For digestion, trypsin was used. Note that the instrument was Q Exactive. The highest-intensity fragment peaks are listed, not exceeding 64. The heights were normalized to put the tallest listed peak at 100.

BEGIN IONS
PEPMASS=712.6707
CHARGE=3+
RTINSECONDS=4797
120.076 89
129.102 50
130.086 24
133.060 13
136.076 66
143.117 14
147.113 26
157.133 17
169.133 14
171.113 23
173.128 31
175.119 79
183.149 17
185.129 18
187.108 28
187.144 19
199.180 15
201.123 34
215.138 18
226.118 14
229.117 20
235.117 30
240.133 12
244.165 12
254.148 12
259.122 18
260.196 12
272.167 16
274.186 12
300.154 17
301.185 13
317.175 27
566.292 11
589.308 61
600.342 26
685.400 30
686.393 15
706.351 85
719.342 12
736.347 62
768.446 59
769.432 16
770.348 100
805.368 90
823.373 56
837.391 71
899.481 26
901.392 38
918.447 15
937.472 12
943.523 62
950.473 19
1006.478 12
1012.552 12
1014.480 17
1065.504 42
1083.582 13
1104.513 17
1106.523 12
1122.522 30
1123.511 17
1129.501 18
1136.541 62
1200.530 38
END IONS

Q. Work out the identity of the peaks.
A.
175.119 → y1 +R
274.186 → y2 +V
566.292 → y4 +EY
770.348 → y6 +GM[Oxidation]
901.392 → y7 +M
1014.480 → y8 +L
1129.501 → y9 +D
1200.530 → y10 +A
235.117 → b2 +HP
589.308 → b6
736.347 → b7 +M[Oxidation]
823.373 → b8 +S
1122.522 → b11 +IAD
706.351 → y6-CH4SO
837.391 → y7-CH4SO
950.473 → y8-CH4SO
1065.504 → y9-CH4SO
1136.541 → y10-CH4SO
805.368 → b8-H2O
918.447 → b9-H2O
1104.513 → b11-H2O
300.154 → internal-IAD
136.076 → immonium Y

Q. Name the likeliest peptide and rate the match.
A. HPSGPLM[Oxidation]SIADLMGM[Oxidation]EYVR
Conf.: 98%

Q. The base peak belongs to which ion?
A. mz=770.348; ion=y6; description=the last 6 residues (GMEYVR), charge 1+

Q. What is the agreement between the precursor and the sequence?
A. Error +2.5 ppm vs. calculated m/z 712.6689.

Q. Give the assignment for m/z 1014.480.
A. m/z: 1014.480 | Ion: y8 | Description: the last 8 residues (LMGMEYVR), charge 1+